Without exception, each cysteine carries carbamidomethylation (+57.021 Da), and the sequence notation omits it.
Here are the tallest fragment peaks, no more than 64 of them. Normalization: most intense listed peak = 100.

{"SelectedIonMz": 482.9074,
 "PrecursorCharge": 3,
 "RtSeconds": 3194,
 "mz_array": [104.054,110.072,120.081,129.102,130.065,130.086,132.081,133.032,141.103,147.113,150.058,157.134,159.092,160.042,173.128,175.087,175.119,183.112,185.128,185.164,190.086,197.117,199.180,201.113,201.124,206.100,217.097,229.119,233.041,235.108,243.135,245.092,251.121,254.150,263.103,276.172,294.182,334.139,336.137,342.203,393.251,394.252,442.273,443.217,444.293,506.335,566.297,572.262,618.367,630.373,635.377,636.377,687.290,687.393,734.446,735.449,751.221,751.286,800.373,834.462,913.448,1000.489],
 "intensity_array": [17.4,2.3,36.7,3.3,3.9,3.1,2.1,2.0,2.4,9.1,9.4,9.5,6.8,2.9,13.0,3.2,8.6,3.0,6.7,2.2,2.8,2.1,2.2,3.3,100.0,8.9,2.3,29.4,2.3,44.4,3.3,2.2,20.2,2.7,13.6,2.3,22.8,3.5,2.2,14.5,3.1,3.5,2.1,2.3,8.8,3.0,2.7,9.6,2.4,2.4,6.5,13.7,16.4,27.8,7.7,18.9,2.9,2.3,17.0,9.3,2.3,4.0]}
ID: DFALSIIDEMHR
Posterior probability: 99%
Competing matches: none
Molecular formula: C63H99N17O20S; Precursor mass error: +2.1 ppm; Neutral mass: 1445.700 Da
Explained peaks: 175.119 y1, 443.217 y3, 572.262 y4, 687.290 y5, 800.373 y6, 1000.489 y8, 263.103 b2, 334.139 b3, 245.092 b2-H2O, 235.108 a2, 342.203 internal-IID, 104.054 immonium M, 110.072 immonium H, 120.081 immonium F
Likely also present: MFGWLVGR (2+, m/z 483.26): 336.137 b3, 444.293 y4, 630.373 y5, 687.393 y6, 834.462 y7

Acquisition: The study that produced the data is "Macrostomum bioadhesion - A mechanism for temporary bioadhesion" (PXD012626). Sample organism: Macrostomum lignano. Conditions of this sample: strain: DV1; material: tail tissue; extract: deglycosylated. Proteolysis: trypsin. The fragmentation method was HCD, and the measurements were made on Q Exactive.